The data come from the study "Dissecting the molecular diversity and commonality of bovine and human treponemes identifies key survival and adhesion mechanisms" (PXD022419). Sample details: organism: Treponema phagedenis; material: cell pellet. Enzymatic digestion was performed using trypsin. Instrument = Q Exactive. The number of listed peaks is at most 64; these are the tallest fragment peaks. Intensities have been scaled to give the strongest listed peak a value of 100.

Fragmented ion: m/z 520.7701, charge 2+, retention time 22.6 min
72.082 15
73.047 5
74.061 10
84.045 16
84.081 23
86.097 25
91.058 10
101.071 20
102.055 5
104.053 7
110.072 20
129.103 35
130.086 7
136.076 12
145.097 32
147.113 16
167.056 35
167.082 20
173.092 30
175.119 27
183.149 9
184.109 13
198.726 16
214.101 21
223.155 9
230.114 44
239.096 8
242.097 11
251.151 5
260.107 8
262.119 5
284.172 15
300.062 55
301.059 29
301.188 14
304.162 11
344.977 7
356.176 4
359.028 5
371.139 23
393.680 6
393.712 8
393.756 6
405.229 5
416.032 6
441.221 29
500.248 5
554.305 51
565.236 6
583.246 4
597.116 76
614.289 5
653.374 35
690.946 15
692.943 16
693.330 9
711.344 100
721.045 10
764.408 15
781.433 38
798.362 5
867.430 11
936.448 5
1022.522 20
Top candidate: QMQVLHER
Posterior probability: 99%
Mods: none; Calculated mass: 1039.5233 Da; Mass error: +2.3 ppm; Bonds covered: 6 of 7; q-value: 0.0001; Protein match: Peptidase M16 (FUT82_13050, A0A0B7GR12); Protein positions: 231-238; Measured neutral mass: 1039.526 Da
Peak annotations:
554.31	y4+
781.43	y6+
653.37	y5+
441.22	y3+
175.12	y1+
86.10	Imm-L/I
371.14	b3-NH3+
101.07	a1+
110.07	Imm-H
84.05	Imm-E-H2O
72.08	Imm-V
764.41	y6-NH3+
242.10	b2-H2O+
304.16	y2+
260.11	b2+
104.05	Imm-M
102.06	Imm-E